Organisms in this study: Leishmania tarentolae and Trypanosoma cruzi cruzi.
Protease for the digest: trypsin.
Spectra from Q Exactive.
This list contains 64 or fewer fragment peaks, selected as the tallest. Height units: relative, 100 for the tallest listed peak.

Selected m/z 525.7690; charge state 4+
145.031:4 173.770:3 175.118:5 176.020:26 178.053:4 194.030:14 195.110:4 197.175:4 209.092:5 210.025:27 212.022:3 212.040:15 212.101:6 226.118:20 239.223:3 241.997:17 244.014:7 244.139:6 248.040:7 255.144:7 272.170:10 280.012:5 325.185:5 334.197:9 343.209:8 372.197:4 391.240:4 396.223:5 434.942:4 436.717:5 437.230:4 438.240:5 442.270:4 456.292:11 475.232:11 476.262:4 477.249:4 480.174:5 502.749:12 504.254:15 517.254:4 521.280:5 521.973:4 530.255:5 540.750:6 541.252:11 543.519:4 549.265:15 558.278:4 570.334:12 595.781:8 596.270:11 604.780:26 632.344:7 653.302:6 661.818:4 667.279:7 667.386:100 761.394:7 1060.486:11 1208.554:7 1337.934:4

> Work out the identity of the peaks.
y1 +R (175.12), y2 +P (272.17), y3 +A (343.21), y4 +L (456.29), y5 +N (570.33), y6 +P (667.39), y6(2+) (334.20), b2 +RS (244.14), b4 +PY (504.25), b5 +K (632.34), b6 +E (761.39), b8(2+) +MG (475.23), b9(2+) +M (540.75), b10 +Q (1208.55), b10(2+) (604.78), b11(2+) +P (653.30), y2-NH3 (255.14), y8-NH3(2+) (438.24), y12-NH3(2+) (661.82), b6-H2O(2+) (372.20), b10-H2O(2+) (595.78), b10-NH3(2+) (596.27), a4 (476.26), int. PN (212.10), int. QP (226.12), int. PNL (325.19), int. PNLA (396.22)

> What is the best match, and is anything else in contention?
- RSPYKEMGMQPQPNLAPR - secure, 99%

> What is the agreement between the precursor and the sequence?
The deviation from the calculated m/z of 525.7674 is +3.1 ppm.

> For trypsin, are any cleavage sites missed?
The chain stayed uncut after R1 and K5, which makes 2.

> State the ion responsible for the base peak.
The peak at m/z 667.386 is y6: the last 6 residues (PNLAPR), charge 1+.

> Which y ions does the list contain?
y1, y2, y3, y4, y5 and y6.